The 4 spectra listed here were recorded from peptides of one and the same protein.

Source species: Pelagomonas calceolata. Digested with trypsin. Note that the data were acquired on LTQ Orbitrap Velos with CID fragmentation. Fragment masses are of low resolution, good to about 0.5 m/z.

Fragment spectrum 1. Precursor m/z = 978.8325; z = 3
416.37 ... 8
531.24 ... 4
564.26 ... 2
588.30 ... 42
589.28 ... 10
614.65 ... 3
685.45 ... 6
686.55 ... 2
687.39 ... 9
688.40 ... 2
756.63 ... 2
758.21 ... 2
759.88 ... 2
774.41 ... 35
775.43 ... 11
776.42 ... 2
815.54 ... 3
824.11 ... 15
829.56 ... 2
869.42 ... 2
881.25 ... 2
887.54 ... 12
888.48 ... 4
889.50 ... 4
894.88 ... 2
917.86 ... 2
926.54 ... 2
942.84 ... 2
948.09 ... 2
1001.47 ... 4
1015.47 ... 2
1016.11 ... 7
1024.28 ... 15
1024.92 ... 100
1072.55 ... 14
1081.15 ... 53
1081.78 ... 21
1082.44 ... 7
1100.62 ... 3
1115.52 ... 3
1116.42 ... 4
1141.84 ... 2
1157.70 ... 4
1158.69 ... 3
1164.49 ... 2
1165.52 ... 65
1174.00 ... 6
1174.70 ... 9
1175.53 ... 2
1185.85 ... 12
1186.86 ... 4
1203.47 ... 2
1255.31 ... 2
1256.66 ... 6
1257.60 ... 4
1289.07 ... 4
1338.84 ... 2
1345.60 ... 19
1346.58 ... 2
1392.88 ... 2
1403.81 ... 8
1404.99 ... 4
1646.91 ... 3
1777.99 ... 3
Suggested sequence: [+229.1629]-IGDVAGSGDALAFNEMGNVISVGDGIAR
Confidence: near certain
Peak annotations:
y4	416.37
y5	531.24
y6	588.30
y6+i	589.28
b5	685.45
b5+i	686.55
y7	687.39
y7+i	688.40
y8	774.41
y8+i	775.43
b15(2+)	824.11
b7	829.56
y9	887.54
y9+i	888.48
b16(2+)	889.50
b9	1001.47
y20(2+) or b19(2+)	1024.92
b10	1072.55
b20(2+)	1081.15
y11	1100.62
y12	1157.70
y12+i	1158.69
b22-H2O(2+)	1165.52
b11	1185.85
b11+i	1186.86
b12	1256.66
b12+i	1257.60
b26(2+)	1345.60
b13	1403.81
b13+i	1404.99
b15	1646.91
b16	1777.99

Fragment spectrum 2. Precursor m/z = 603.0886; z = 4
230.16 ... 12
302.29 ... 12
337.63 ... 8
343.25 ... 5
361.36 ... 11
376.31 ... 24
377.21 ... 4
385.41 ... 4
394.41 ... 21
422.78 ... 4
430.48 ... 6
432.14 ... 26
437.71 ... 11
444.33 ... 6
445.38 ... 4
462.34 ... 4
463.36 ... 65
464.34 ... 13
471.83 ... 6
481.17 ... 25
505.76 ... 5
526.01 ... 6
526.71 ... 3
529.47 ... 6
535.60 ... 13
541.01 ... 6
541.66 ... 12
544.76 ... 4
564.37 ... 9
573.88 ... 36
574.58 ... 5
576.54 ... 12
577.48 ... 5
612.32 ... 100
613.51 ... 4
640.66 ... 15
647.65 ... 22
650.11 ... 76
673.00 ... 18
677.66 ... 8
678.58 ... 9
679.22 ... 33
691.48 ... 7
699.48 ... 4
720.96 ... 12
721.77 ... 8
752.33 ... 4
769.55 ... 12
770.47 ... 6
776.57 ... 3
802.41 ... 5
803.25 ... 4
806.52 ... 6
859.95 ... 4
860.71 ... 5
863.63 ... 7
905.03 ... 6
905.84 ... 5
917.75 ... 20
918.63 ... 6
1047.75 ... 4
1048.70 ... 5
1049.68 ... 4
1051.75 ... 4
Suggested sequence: [+229.1629]-DNGK[+229.1629]HAVIFYDDLSK[+229.1629]
Confidence: near certain
Peak annotations:
b2(2+)	230.16
y1	376.31
y1+i	377.21
b7(3+)	394.41
b8(3+)	432.14
b4(2+)	437.71
y2	463.36
y2+i	464.34
b9(3+)	481.17
b10(3+)	535.60
b6(2+)	541.66
b11(3+)	573.88
y3	576.54
y3+i	577.48
b12(3+)	612.32
b8(2+)	647.65
b13(3+)	650.11
y4	691.48
b9(2+)	720.96
y5	806.52
b12(2+)	917.75

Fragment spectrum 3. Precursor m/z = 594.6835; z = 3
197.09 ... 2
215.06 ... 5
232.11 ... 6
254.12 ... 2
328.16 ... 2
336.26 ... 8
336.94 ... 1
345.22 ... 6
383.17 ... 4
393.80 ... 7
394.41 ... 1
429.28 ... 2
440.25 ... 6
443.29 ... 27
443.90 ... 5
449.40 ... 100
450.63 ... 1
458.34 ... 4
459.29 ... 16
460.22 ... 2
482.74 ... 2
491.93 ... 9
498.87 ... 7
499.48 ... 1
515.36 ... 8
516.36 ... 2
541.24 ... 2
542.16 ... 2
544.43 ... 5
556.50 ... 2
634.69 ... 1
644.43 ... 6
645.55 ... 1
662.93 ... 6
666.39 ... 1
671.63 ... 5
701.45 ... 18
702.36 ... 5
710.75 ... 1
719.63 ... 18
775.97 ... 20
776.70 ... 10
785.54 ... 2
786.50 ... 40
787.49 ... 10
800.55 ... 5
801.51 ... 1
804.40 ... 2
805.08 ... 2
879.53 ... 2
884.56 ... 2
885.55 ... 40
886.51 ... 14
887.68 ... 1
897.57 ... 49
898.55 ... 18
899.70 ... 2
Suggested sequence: [+229.1629]-TGAIVDVPVGEGLLGR
Confidence: near certain
Peak annotations:
y2-NH3	215.06
y2	232.11
y3	345.22
b7(2+)	443.29
y9(2+)	449.40
y4	458.34
b3	459.29
b3+i	460.22
b8(2+)	491.93
y10(2+)	498.87
y5	515.36
y5+i	516.36
a4	544.43
y6	644.43
y6+i	645.55
y7	701.45
y7+i	702.36
b13(2+)	719.63
b14(2+)	775.97
b6	786.50
b6+i	787.49
y8	800.55
y8+i	801.51
b7	885.55
b7+i	886.51
y9	897.57
y9+i	898.55

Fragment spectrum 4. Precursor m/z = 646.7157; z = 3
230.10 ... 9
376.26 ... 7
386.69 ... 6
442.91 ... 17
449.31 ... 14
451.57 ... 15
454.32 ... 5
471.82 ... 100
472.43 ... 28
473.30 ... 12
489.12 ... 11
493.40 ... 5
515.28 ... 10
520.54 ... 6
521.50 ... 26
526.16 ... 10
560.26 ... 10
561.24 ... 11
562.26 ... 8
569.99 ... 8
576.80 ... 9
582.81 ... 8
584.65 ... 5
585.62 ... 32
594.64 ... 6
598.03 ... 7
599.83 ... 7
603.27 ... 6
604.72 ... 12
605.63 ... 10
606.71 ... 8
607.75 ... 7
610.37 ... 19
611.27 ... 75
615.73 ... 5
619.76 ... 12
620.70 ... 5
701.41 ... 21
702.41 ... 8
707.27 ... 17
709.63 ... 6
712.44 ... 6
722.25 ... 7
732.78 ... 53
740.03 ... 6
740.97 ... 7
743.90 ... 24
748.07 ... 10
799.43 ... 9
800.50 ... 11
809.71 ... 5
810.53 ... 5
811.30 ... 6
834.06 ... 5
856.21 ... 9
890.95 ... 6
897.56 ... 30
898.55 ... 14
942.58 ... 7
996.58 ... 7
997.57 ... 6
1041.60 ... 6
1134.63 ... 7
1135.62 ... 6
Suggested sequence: [+229.1629]-RTGAIVDVPVGEGLLGR
Confidence: near certain
Peak annotations:
y9(2+)	449.31
b7(2+)	471.82
y5	515.28
b8(2+)	521.50
b9(2+)	569.99
b10-H2O(2+)	610.37
b10(2+)	619.76
y7	701.41
y7+i	702.41
b12(2+)	712.44
b13(2+)	740.97
y8	800.50
y9	897.56
y9+i	898.55
b7	942.58
y10	996.58
b8	1041.60

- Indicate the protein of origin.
  ATP synthase subunit alpha (PECAL_4P00780, A0A8J2SM38).

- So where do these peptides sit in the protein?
  IGDVAGSGDALAFNEMGNVISVGDGIAR (41-68), RTGAIVDVPVGEGLLGR (118-134), TGAIVDVPVGEGLLGR (119-134), DNGKHAVIFYDDLSK (282-296).

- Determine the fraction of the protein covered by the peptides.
  Of the 534 residues in the protein, the peptides cover 60, or 11%.